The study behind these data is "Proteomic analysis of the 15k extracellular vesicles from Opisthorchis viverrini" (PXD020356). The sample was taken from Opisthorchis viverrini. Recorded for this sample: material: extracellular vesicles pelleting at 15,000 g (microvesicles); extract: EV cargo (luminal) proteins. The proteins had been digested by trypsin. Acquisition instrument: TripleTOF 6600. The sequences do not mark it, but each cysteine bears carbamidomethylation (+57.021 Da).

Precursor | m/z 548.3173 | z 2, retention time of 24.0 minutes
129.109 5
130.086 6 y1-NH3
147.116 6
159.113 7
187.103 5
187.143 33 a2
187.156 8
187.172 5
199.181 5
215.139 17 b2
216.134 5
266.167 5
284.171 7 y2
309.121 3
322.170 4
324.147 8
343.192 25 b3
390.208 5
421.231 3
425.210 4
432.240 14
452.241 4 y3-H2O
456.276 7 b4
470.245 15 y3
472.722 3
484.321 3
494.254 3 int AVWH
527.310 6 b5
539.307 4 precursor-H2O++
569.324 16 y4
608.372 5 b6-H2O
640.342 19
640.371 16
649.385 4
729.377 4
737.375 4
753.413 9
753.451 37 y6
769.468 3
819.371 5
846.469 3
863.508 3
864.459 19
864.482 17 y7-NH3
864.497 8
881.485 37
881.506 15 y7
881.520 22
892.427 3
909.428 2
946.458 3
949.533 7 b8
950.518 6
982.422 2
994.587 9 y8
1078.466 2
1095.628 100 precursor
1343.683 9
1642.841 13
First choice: TLQIAVWHK (very high)
Formula: C52H82N14O12
Calculated mass: 1094.6237 Da
Precursor mass error: -3.3 ppm
Matched intensity: 53%
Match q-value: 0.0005
Neutral mass: 1094.620 Da